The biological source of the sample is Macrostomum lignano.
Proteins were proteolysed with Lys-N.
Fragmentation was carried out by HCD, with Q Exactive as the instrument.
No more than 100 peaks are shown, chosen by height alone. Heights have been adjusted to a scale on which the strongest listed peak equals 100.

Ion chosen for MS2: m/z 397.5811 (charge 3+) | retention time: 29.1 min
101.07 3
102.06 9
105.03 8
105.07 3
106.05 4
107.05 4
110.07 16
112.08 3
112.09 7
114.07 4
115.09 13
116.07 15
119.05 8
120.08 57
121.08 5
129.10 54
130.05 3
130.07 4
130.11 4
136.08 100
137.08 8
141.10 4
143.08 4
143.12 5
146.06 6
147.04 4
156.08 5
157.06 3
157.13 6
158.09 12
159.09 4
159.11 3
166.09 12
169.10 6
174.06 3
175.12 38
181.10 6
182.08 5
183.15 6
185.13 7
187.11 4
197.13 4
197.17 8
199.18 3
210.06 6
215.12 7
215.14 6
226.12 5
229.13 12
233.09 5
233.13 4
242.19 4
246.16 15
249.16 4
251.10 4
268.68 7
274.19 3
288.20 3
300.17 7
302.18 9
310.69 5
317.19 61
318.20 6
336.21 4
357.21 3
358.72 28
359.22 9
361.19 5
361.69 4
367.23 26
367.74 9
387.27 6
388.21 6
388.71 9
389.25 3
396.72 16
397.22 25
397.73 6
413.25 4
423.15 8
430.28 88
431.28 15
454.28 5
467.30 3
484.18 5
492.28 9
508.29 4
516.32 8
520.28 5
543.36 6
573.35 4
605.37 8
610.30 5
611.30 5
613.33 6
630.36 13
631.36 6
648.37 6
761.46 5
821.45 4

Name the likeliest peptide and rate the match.
KLKDYILAAR
Match probability: 0.99
Runners-up: none

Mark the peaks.
- imm. R-NH3, 112.09
- imm. Y, 136.08
- imm. Y+i, 137.08
- y1-NH3, 158.09
- y1, 175.12
- y2-NH3, 229.13
- b2, 242.19
- y2, 246.16
- y3-NH3, 300.17
- y3, 317.19
- y3+i, 318.20
- int LKD, 357.21
- y4-NH3, 413.25
- y4, 430.28
- y4+i, 431.28
- b4-H2O, 467.30
- int LKDY, 520.28
- y5, 543.36
- b5-H2O, 630.36
- b5-H2O+i, 631.36
- b5, 648.37
- b6, 761.46
- y7, 821.45

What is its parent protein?
non-specific serine/threonine protein kinase (A0A1I8ILC7), residues 353 to 362 (shared; other genes: 4).

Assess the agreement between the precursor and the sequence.
Calc. m/z 397.5800, error +2.7 ppm.

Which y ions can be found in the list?
y1, y2, y3, y4, y5 and y7.